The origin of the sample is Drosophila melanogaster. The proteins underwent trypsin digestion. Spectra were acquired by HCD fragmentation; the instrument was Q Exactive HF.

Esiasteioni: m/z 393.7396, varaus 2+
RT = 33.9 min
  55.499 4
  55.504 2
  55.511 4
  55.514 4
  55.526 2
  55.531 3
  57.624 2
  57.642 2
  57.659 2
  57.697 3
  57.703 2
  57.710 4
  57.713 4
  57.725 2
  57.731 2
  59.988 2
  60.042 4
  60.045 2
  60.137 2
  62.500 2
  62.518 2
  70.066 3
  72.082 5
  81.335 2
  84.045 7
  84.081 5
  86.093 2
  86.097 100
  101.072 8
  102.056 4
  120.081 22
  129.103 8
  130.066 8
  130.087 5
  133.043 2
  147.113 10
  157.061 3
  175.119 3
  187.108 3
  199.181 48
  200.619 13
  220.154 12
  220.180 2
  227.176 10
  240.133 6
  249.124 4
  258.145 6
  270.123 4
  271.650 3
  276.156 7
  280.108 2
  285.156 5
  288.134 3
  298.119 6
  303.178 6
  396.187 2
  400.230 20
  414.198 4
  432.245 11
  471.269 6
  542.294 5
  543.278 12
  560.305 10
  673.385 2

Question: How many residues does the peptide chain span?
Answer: 7 residues long.

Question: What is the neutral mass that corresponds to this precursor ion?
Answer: 785.465 Da, i.e. (m/z − 1.00728) × 2.

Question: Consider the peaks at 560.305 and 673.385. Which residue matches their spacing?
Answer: The gap comes to 113.080. The residue that fits is leucine or isoleucine (L/I), residue mass 113.084.

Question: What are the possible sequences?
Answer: LLQGVEK (99%)

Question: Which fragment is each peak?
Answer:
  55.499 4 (none)
  55.504 2 (none)
  55.511 4 (none)
  55.514 4 (none)
  55.526 2 (none)
  55.531 3 (none)
  57.624 2 (none)
  57.642 2 (none)
  57.659 2 (none)
  57.697 3 (none)
  57.703 2 (none)
  57.710 4 (none)
  57.713 4 (none)
  57.725 2 (none)
  57.731 2 (none)
  59.988 2 (none)
  60.042 4 (none)
  60.045 2 (none)
  60.137 2 (none)
  62.500 2 (none)
  62.518 2 (none)
  70.066 3 (none)
  72.082 5 (imm(V))
  81.335 2 (none)
  84.045 7 (imm(E-H2O))
  84.081 5 (imm(K-NH3))
  86.093 2 (none)
  86.097 100 (imm(L/I))
  101.072 8 (imm(Q))
  102.056 4 (imm(E))
  120.081 22 (none)
  129.103 8 (y1-H2O)
  130.066 8 (none)
  130.087 5 (y1-NH3)
  133.043 2 (none)
  147.113 10 (y1)
  157.061 3 (none)
  175.119 3 (none)
  187.108 3 (none)
  199.181 48 (a2)
  200.619 13 (none)
  220.154 12 (none)
  220.180 2 (none)
  227.176 10 (b2)
  240.133 6 (none)
  249.124 4 (none)
  258.145 6 (y2-H2O)
  270.123 4 (none)
  271.650 3 (y5-H2O 2+)
  276.156 7 (y2)
  280.108 2 (none)
  285.156 5 (int QGV)
  288.134 3 (none)
  298.119 6 (none)
  303.178 6 (none)
  396.187 2 (none)
  400.230 20 (none)
  414.198 4 (int QGVE)
  432.245 11 (y4)
  471.269 6 (none)
  542.294 5 (y5-H2O)
  543.278 12 (y5-NH3)
  560.305 10 (y5)
  673.385 2 (y6)

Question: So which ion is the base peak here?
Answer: At m/z 86.097: imm(L/I), corresponding to the immonium ion of leucine or isoleucine.

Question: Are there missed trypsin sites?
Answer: No missed sites.